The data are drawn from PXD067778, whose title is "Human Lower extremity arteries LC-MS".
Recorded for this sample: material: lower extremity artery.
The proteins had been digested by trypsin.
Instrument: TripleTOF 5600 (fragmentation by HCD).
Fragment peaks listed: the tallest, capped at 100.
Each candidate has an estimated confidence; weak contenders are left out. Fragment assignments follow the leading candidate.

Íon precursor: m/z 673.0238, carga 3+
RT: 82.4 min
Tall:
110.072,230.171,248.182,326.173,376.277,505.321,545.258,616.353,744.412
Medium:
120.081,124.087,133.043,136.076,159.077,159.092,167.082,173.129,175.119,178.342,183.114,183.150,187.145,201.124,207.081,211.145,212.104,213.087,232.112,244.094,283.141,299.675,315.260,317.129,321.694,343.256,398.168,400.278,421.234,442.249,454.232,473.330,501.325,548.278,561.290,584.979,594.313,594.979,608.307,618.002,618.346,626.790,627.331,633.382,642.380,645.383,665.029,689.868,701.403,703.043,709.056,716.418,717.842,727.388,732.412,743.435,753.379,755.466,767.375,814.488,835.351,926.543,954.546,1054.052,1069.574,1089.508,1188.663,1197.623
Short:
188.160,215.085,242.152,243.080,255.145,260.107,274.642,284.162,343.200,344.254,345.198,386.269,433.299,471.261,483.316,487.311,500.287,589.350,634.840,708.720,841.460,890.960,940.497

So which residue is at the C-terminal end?
It is glycine (G).

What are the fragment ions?
y2 +MG (207.081); b1 +[TMT6plex]-L (343.256); b2 +G (400.278); b3 +T (501.325); b4 +D (616.353); b5 +Q (744.412); b6 +P (841.460); b7 +L (954.546); b8 +D (1069.574); y3-H2O (317.129); b3-H2O (483.316); b5-NH3 (727.388); a1 (315.260); a3 (473.330); a5 (716.418); int PLD (326.173); int DQPL (454.232); intact tag (230.171)

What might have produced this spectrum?
[TMT6plex]-LGTDQPLDQATISLQMG (confidence 99%)